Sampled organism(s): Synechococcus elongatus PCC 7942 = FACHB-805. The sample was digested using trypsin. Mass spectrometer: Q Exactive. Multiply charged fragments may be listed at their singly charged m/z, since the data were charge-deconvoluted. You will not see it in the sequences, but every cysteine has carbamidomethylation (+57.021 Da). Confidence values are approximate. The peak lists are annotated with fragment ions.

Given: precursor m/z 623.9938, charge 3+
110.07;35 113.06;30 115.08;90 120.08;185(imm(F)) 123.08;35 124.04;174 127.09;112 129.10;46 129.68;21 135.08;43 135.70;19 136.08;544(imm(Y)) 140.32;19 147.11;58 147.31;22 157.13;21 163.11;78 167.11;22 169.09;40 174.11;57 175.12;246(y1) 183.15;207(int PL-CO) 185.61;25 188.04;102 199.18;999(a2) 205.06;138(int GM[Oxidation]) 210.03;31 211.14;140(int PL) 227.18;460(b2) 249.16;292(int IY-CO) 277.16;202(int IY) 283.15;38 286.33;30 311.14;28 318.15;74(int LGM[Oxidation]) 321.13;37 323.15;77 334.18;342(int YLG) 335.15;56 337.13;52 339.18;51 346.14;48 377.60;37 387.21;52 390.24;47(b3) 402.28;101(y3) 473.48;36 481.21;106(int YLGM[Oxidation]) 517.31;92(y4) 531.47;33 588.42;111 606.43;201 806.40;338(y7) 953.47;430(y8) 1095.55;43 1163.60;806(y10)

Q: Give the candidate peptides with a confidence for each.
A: IIYLGM[Oxidation]PLFSSDDVKR (0.90)

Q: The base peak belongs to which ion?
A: Assignment for m/z 199.18: a2, i.e. the first 2 residues (II), charge 1+, minus CO.

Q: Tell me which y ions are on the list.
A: y1, y3, y4, y7, y8 and y10.